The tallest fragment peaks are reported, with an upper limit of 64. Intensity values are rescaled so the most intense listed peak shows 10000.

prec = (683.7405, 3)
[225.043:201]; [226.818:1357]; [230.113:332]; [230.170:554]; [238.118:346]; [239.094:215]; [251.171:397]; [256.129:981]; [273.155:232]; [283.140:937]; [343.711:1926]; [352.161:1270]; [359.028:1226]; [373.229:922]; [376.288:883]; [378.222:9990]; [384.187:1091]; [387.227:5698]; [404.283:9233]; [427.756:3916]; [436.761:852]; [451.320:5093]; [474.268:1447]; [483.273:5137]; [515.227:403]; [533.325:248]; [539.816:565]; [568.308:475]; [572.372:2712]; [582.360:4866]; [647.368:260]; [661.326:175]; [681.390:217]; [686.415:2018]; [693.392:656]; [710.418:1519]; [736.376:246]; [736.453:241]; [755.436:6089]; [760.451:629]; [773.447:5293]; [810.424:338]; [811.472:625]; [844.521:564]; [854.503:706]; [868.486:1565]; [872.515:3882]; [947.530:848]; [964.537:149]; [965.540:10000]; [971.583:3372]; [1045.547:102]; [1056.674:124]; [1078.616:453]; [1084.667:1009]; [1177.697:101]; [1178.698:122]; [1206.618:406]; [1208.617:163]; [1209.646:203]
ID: (tmtpro)-VPANSVVIPGTQMK(tmtpro), probability 99%
Modifications: a TMTpro tag on the N-terminus and a TMTpro tag on K14
Molecular formula: C79[13C]14H159N19[15N]4O25S
Calculated mass: 2048.1949 Da
Precursor error: +2.3 ppm
Explained intensity: 70%
Backbone bonds with an ion: 12 of 13
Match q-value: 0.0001
Organism: Bdellovibrio bacteriovorus
Observed mass: 2048.200 Da
Peaks accounted for:
451.320: y1+
582.360: y2+
710.418: y3+
811.472: y4+
868.486: y5+
965.540: y6+
483.273: y6++
1078.616: y7+
539.816: y7++
1177.697: y8+
404.283: b1+
572.372: b3+
686.415: b4+
773.447: b5+
872.515: b6+
971.583: b7+
1084.667: b8+
693.392: y3-NH3+
947.530: y6-H2O+
474.268: y6-H2O++
755.436: b5-H2O+
854.503: b6-H2O+
376.288: a1+
844.521: a6+
1056.674: a8+
230.113: internal-TQ
238.118: internal-PGT-H2O
256.129: internal-PGT
283.140: internal-PAN
384.187: internal-PGTQ
515.227: internal-PGTQM
568.308: internal-PANSVV
1178.698: y8+ 13C

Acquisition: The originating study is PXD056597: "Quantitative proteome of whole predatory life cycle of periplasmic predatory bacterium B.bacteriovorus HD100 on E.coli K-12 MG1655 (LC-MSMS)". Source species: Bdellovibrio bacteriovorus HD100. Sample conditions: strain: HD100 and K-12 MG1655; material: cell pellet; genotype: wild type; medium: Ca/HEPES buffer. Peptides were generated by digestion with trypsin. Mass spectrometer: Orbitrap Fusion Lumos.